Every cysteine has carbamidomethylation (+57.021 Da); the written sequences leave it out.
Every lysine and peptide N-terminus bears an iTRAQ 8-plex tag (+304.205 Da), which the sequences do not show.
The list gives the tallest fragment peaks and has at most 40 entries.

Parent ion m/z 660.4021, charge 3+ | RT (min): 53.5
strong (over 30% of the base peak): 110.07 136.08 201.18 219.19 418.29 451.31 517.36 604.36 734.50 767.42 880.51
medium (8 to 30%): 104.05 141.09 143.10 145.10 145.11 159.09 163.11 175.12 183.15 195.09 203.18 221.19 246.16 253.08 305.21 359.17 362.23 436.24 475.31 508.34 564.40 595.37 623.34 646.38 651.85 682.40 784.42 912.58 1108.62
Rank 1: GIEYLIDHGLLK
Assignment confidence: 90%
Could also be: none found
PTMs: only the fixed ones
Intensity explained: 46%
Cleavages seen: 10 of 11
From protein: Putative cytohesin-1-like (C7M84_006721, A0A3R7QCX5)
Protein positions: 73-84
Organism: Penaeus vannamei
Precursor neutral mass: 1978.184 Da
Residues whose order the peaks leave open: I6-D7
Peak labels:
110.07: imm. H
451.31: y1
604.36: b3
767.42: b4
880.51: b5
136.08: imm. Y
734.50: y4
651.85: b9++
1108.62: b7
305.21: cleaved tag
564.40: y2
475.31: b2
362.23: b1
195.09: internal HG
623.34: b8++

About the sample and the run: The sample derives from Penaeus vannamei. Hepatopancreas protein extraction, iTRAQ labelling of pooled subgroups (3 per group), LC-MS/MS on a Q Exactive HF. Sample details: material: hepatopancreas; treatment: white spot syndrome virus infection; time: 12 h post infection. Cleaved with trypsin. Note that the instrument was Q Exactive HF.